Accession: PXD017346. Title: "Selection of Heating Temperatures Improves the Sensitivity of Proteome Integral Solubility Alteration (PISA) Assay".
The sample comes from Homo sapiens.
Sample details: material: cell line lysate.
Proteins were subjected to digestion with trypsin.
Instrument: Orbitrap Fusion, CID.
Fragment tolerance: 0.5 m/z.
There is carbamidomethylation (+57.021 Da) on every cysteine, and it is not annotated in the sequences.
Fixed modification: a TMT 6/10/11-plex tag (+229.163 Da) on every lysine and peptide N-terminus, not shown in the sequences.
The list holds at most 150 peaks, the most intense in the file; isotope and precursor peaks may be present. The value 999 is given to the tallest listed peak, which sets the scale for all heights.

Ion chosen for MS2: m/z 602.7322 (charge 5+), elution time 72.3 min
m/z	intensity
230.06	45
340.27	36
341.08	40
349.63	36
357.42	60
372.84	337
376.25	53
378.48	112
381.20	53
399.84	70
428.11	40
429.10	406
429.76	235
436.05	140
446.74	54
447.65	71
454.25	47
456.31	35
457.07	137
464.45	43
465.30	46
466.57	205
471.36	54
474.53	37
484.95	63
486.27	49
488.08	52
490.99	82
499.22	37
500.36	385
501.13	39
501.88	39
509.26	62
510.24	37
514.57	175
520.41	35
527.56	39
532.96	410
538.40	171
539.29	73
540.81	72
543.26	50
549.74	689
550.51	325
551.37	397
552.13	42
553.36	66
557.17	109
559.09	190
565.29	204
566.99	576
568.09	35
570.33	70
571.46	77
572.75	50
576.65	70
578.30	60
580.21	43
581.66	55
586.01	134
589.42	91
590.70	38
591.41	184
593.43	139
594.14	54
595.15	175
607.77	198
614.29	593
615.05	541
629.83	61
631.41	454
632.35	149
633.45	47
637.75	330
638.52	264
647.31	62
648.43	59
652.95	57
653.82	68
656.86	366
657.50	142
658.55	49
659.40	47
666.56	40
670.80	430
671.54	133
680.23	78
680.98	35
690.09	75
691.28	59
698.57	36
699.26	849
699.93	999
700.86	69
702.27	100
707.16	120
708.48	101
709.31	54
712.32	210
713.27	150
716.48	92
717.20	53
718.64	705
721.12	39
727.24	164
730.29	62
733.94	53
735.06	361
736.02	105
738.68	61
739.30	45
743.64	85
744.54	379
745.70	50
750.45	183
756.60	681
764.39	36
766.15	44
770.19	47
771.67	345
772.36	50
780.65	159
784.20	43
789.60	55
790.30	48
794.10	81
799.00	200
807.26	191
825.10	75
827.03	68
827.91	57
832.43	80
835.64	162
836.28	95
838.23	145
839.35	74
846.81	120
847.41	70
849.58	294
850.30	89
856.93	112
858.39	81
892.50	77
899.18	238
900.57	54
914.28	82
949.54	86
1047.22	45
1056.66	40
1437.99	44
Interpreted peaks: 376.25: y1 +K; 378.48: y4^2+ +LHE; 436.05: y5^2+ +D; 735.06: y11^2+; 799.00: y13^2+ +GA; 532.96: y13^3+; 849.58: y14^2+ +T; 566.99: y14^3+; 899.18: y15^2+ +V; 637.75: y16^3+ +L; 718.64: y18^3+ +NE; 794.10: y20^3+ +IL; 500.36: b3 +QAA; 631.41: b4 +M; 744.54: b5 +I; 771.67: b13^2+; 807.26: b14^2+ +A; 835.64: b15^2+ +G; 716.48: a5; 614.29: y8^2+ or b4-NH3; 632.35: b4 13C; 745.70: b5 13C
Best match: QAAMILNELVTGAAGLEVEDLHEK 99%
Monoisotopic mass: 3008.6258 Da; Matched intensity: 29%; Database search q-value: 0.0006; Source protein: TELO2-interacting protein 1 homolog (TTI1, O43156)